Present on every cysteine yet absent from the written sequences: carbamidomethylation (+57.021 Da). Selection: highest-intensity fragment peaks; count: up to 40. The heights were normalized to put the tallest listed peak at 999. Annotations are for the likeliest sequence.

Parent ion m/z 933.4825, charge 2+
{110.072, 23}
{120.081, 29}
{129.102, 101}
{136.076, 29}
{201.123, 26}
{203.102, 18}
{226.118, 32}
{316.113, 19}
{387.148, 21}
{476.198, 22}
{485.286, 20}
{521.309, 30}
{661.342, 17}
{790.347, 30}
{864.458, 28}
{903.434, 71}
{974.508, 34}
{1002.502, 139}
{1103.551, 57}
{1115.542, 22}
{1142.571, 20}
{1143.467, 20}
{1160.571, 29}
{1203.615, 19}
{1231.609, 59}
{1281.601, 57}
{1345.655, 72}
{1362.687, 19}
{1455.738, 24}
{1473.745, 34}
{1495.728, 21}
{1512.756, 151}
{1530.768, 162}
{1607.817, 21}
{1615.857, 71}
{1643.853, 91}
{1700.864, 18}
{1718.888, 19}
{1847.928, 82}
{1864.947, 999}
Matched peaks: 521.309 [y5] | 864.458 [y9] | 790.347 [b7] | 903.434 [b8 +L] | 1002.502 [b9 +V] | 1103.551 [b10 +T] | 1160.571 [b11 +G] | 1231.609 [b12 +A] | 1345.655 [b13 +N] | 1473.745 [b14 +K] | 1530.768 [b15 +G] | 1643.853 [b16 +I] | 1700.864 [b17 +G] | 1718.888 [y17-H2O] | 1142.571 [b11-H2O] | 1455.738 [b14-H2O] | 1512.756 [b15-H2O] | 974.508 [a9] | 1203.615 [a12] | 1615.857 [a16] | 120.081 [imm F]
Shortlist:
#1 [Acetyl]-SSCSRVALVTGANKGIGF (confident, 99%)
Theoretical neutral mass: 1864.9465 Da | Error: +2.1 ppm | Share of listed intensity explained: 43% | Protein match: Carbonyl reductase [NADPH] 3 (Cbr3, Q8K354) | Position in protein: 2-19 | Precursor neutral mass: 1864.950 Da | Residues the ladder does not order: S1-A7

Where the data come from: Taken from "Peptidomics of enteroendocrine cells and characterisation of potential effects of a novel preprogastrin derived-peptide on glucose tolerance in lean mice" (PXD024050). Sample: Mus musculus. FACS-sorted cells or tissue homogenised in 6 M guanidine HCl, 80% acetonitrile precipitation, HLB µElution SPE, reduction and alkylation; nano-flow LC-MS/MS on Q Exactive Plus, data-dependent acquisition, PEAKS identification. No protease was added before measurement.